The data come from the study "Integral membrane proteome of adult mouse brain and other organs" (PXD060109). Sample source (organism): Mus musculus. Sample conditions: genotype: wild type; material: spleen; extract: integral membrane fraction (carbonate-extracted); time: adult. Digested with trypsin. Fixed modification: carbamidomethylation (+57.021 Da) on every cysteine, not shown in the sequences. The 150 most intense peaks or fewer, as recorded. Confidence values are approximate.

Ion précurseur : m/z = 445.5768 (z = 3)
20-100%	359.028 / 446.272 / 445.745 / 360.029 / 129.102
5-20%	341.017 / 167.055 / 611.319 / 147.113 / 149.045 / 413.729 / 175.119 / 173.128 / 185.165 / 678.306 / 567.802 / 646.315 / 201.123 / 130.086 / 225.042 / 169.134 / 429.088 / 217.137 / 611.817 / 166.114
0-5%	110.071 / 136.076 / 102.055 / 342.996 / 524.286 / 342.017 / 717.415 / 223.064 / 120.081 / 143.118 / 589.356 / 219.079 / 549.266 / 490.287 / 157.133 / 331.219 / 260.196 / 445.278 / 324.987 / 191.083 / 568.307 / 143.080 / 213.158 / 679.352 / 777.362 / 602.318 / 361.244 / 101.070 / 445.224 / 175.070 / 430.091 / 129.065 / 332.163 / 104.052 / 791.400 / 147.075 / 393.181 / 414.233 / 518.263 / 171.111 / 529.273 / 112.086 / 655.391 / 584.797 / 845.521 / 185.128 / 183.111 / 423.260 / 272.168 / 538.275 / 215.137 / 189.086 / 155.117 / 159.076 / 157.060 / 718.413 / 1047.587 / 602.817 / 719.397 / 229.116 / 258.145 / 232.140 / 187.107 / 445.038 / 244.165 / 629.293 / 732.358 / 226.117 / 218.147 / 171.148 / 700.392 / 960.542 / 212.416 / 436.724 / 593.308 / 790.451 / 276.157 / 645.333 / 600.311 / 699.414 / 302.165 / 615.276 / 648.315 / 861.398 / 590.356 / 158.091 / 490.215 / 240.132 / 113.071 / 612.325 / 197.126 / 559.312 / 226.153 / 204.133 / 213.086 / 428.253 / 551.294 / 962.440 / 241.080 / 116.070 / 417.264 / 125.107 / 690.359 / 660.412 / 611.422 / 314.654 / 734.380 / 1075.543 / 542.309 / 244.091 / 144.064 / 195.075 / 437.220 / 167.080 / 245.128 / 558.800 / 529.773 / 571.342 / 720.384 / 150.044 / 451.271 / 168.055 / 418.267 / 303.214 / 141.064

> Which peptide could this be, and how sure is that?
LSSSDKQVETLK
ID confidence: 99%
Next best: n/a

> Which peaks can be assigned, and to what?
- y(1) +K, 147.113
- y(2) +L, 260.196
- y(3) +T, 361.244
- y(4) +E, 490.287
- y(5) +V, 589.356
- y(6) +Q, 717.415
- y(7) +K, 845.521
- y(7)²⁺, 423.260
- y(8) +D, 960.542
- y(9) +S, 1047.587
- y(9)²⁺, 524.286
- y(10)²⁺ +S, 567.802
- y(11)²⁺ +S, 611.319
- b(2) +LS, 201.123
- b(5) +SSD, 490.215
- b(10), 1075.543
- b(10)²⁺, 538.275
- y(1)-H2O, 129.102
- y(1)-NH3, 130.086
- y(5)-H2O, 571.342
- y(6)-H2O, 699.414
- y(6)-NH3, 700.392
- y(10)-H2O²⁺, 558.800
- y(11)-H2O²⁺, 602.318
- b(2)-H2O, 183.111
- b(6)-H2O, 600.311
- a(2), 173.128
- Q immonium, 101.070
- E immonium, 102.055
- y(10)²⁺ 13C, 568.307
- y(5) 13C, 590.356
- y(11)-H2O²⁺ 13C, 602.817
- y(11)²⁺ 13C, 611.817
- y(6) 13C, 718.413

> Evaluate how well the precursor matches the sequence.
The calculated m/z comes out at 445.5769, for an error of -0.3 ppm.

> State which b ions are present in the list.
b2, b5 and b10.